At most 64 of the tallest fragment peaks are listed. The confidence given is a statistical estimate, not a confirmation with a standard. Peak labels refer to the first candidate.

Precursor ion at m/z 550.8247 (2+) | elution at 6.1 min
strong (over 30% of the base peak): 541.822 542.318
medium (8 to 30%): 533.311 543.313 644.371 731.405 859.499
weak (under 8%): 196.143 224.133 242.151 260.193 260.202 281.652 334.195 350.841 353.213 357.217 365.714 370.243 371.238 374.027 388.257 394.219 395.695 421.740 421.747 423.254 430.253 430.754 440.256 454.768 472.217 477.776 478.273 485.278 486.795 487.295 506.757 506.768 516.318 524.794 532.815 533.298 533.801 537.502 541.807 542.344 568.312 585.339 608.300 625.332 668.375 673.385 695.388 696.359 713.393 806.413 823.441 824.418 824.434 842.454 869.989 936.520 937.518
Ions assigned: 260.193 (y2) | 388.257 (y3) | 516.318 (y5) | 644.371 (y6) | 731.405 (y7) | 859.499 (y8) | 430.253 (y8^2) | 486.795 (y9^2) | 242.151 (b2) | 370.243 (b3) | 585.339 (b5) | 713.393 (b7) | 477.776 (b9^2) | 421.740 (y8-NH3^2) | 478.273 (y9-NH3^2) | 353.213 (b3-NH3) | 440.256 (b4-NH3) | 568.312 (b5-NH3) | 625.332 (b6-NH3) | 695.388 (b7-H2O) | 696.359 (b7-NH3) | 823.441 (b8-H2O) | 824.434 (b8-NH3) | 936.520 (b9-H2O) | 937.518 (b9-NH3) | 541.822 (prec-H2O^2) | 542.318 (prec-NH3^2) | 430.754 (y8^2 13C)
Top candidate: QLKSQGAQLK
Confidence: 99%
Modified residues: none
Calculated mass: 1099.6350 Da
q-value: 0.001
Precursor neutral mass: 1099.635 Da

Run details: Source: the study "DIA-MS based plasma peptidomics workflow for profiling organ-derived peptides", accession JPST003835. The specimen is from Mus musculus. A protease was not used on the sample before the peptides were measured. Acquired on timsTOF HT.